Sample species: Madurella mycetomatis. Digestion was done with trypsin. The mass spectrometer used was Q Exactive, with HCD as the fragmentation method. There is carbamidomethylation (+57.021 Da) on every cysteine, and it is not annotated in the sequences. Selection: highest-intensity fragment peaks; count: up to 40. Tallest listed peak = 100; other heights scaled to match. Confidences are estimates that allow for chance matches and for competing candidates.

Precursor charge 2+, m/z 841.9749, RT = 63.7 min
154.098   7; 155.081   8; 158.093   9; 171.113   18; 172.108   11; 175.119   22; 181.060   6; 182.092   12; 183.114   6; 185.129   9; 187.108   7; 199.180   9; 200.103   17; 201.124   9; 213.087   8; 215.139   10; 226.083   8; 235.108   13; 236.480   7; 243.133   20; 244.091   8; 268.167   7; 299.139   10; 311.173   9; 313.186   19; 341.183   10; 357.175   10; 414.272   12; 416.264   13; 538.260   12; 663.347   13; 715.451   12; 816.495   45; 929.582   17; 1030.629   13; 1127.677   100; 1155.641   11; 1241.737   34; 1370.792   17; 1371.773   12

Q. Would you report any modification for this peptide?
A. No.

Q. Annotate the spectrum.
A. 175.119: y1, 416.264: y4, 715.451: y7, 816.495: y8, 929.582: y9, 1030.629: y10, 1127.677: y11, 1241.737: y12, 200.103: b2, 313.186: b3, 158.093: y1-NH3, 182.092: b2-H2O, 538.260: b5-H2O, 172.108: a2, 171.113: VA internal, 183.114: SI-H2O internal, 185.129: AL internal, 201.124: SI internal, 215.139: TI internal, 226.083: EN-H2O internal, 243.133: LE internal, 244.091: EN internal, 357.175: LEN internal

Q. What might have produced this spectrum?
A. QALENPTITSIVAIGR [99%]

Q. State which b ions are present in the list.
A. b2 and b3.

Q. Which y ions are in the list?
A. y1, y4, y7, y8, y9, y10, y11 and y12.

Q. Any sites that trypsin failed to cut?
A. Missed cleavages: none.